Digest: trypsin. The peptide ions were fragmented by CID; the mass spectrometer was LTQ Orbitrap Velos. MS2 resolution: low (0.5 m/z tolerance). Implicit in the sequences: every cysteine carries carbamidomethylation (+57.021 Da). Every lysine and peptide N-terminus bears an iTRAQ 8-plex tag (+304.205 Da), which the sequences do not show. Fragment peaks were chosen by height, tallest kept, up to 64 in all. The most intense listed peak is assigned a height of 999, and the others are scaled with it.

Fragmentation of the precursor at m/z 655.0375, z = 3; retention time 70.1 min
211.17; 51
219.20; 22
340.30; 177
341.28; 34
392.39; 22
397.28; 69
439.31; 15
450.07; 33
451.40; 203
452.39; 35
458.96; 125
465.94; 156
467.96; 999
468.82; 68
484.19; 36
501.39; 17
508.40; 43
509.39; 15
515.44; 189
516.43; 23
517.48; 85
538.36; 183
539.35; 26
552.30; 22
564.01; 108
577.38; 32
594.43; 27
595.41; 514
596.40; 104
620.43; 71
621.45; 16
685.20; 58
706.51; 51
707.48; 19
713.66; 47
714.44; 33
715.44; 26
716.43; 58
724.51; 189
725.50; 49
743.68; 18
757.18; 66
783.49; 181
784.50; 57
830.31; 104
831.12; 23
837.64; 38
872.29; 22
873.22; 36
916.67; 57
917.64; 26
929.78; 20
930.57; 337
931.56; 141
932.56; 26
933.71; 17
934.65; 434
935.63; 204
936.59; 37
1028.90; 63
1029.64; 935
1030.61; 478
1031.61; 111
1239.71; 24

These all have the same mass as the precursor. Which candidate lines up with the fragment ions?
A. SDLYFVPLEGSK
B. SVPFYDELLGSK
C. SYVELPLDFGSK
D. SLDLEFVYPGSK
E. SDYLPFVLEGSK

SDLYFVPLEGSK, choice A.

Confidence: 99%
Explained peaks: b(1)+ 392.39, y(1)+ 451.40, y(1)+ M+1 452.39, y(6)-H2O++ 458.96, b(5)++ 465.94, y(6)++ 467.96, y(7)-H2O++ 508.40, b(6)++ 515.44, y(7)++ 517.48, y(2)+ 538.36, y(2)+ M+1 539.35, b(7)++ 564.01, y(3)-H2O+ 577.38, y(3)+ 595.41, y(3)+ M+1 596.40, b(3)+ 620.43, b(3)+ M+1 621.45, y(4)-H2O+ 706.51, b(10)++ 713.66, y(4)+ 724.51, y(4)+ M+1 725.50, b(11)++ 757.18, b(4)+ 783.49, b(4)+ M+1 784.50, y(5)+ 837.64, b(5)+ 930.57, b(5)+ M+1 931.56, y(6)+ 934.65, y(6)+ M+1 935.63, b(6)+ 1029.64, b(6)+ M+1 1030.61, b(8)+ 1239.71